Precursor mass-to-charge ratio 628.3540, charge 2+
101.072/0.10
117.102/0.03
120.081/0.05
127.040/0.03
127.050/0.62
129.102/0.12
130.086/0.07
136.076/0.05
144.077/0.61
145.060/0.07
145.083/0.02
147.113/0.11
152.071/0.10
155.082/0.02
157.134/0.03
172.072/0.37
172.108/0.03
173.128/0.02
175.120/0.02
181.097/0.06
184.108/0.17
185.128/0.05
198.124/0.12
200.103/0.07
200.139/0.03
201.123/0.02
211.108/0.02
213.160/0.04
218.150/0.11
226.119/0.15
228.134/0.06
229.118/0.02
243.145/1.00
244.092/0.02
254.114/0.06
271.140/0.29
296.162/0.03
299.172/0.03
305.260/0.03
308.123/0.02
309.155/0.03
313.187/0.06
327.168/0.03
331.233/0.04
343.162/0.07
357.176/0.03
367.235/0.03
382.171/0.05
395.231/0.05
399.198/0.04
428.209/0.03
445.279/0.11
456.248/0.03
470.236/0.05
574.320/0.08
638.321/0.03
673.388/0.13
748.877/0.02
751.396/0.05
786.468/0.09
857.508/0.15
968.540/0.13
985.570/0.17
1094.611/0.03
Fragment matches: y1 +K = 147.113, y2 +A = 218.150, y3 +L = 331.233, y4 +N = 445.279, y5 +E = 574.320, y6 +V = 673.388, y7 +L = 786.468, y8 +A = 857.508, y9 +Q = 985.570, b1 +(cam)-N = 172.072, b2 +V = 271.140, b3 +Q = 399.198, b4 +A = 470.236, y1-H2O = 129.102, y1-NH3 = 130.086, y2-H2O = 200.139, y2-NH3 = 201.123, y9-NH3 = 968.540, b2-NH3 = 254.114, b3-NH3 = 382.171, a1 = 144.077, a2 = 243.145, int AL-CO = 157.134, int QA-CO = 172.108, int AL = 185.128, int QA = 200.103, int VE-H2O = 211.108, int LV = 213.160, int VQ = 228.134, int VE = 229.118, int EN = 244.092, int VQA = 299.172, int QAL = 313.187, int VEN = 343.162, int ENL = 357.176, int LVEN = 456.248, imm(Q) = 101.072
Interpretation: (cam)-NVQALVENLAK
Confidence: 85%
Modifications: carbamidomethylation on the N-terminus | Elemental formula: C54H94N16O18 | Monoisotopic mass: 1254.6932 Da | Precursor error: +0.2 ppm | Share of listed intensity explained: 70% | Protein match: Phasin (phaP1, Q0KBV4) | Protein's organism: Cupriavidus necator | Neutral mass: 1254.693 Da

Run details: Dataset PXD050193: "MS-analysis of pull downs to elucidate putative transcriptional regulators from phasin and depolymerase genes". Sample species: Cupriavidus necator H16. Sample conditions: strain: Re2058/pCB113 (derived from H16); material: promoter pull-down eluate from crude protein extract; medium: mineral salts medium with canola oil and urea; treatment: promoter DNA pull-down. The protein sample was treated with trypsin for digestion. Acquired on Q Exactive HF. Processing: isotope clusters collapsed and converted to charge 1; other peaks left as measured.